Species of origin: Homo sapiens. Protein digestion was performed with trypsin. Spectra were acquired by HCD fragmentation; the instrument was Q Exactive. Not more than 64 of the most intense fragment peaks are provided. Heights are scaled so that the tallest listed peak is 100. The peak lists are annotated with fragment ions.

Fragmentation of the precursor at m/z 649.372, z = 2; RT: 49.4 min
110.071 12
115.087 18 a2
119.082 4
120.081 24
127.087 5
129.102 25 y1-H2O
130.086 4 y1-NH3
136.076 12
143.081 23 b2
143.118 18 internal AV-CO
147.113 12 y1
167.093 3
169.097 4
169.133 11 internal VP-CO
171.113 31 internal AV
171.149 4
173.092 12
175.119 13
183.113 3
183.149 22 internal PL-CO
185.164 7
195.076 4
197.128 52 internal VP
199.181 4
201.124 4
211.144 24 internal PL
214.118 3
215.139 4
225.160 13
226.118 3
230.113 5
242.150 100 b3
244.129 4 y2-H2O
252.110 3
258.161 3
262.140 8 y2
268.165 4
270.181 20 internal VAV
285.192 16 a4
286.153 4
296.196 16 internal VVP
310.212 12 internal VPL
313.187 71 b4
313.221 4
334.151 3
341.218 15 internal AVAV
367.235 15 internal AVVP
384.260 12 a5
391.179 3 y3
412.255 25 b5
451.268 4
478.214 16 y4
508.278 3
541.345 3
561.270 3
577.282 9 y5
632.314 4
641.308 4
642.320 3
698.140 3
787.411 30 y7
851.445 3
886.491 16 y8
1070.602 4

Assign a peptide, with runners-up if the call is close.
{"AAVAVVPLVSEDK": "99%"}

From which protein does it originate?
Zinc finger CCCH domain-containing protein 11A (ZC3H11A, O75152), residues 700 to 712.

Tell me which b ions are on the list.
b2, b3, b4 and b5.

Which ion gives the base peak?
The signal at m/z 242.150 is annotated b3: the first 3 residues (AAV), charge 1+.

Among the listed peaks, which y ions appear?
y1, y2, y3, y4, y5, y7 and y8.